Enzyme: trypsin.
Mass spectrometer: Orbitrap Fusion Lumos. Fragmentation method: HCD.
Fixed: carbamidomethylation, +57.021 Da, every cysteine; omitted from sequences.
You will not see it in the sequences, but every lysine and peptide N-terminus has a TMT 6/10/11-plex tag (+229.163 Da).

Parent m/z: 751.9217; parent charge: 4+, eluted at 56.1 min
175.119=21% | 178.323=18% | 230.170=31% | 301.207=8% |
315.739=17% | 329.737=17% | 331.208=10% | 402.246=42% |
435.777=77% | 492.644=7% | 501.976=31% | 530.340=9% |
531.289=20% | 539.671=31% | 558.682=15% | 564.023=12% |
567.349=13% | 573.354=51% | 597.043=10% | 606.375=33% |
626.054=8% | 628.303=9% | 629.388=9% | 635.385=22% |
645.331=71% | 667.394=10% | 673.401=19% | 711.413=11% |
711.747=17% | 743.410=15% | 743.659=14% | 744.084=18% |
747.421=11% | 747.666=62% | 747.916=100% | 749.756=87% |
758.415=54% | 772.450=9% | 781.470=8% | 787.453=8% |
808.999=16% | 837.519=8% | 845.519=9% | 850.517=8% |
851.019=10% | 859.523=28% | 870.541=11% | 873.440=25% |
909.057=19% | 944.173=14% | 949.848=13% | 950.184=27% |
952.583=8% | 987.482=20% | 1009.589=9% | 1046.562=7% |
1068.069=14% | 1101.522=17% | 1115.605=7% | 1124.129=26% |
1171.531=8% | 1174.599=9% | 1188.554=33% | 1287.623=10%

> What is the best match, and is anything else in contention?
AKPDFKELTVSNNDINEAGVR, very high

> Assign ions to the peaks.
y_1: 175.12
intact tag: 230.17
b_1: 301.21
b_2++: 329.74
y_3: 331.21
y_4: 402.25
b_4++: 435.78
b_7+++: 501.98
y_5: 531.29
b_8+++: 539.67
b_9+++: 573.35
b_10+++: 606.38
y_6-NH3: 628.30
b_11+++: 635.39
y_6: 645.33
b_12+++: 673.40
b_13+++: 711.41
b_13+++ M+1: 711.75
parent-H2O++++: 747.42
parent-NH3++++: 747.67
parent-NH3++++ M+1: 747.92
b_14+++: 749.76
y_7: 758.42
b_15+++: 787.45
b_8++: 809.00
b_9-H2O++: 850.52
b_9-NH3++: 851.02
b_9++: 859.52
b_4: 870.54
y_8: 873.44
b_10++: 909.06
b_11++: 952.58
y_9: 987.48
b_12++: 1009.59
y_17++: 1068.07
y_10: 1101.52
b_14-NH3++: 1115.61
b_14++: 1124.13
y_11-NH3: 1171.53
y_11: 1188.55
y_12: 1287.62

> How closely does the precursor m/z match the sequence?
The expected m/z is 751.9222, making the error -0.7 ppm.

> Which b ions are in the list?
b1, b2, b4, b7, b8, b9, b10, b11, b12, b13, b14 and b15.

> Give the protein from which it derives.
Ribonuclease inhibitor (RNH1, P13489), residues 168 to 188.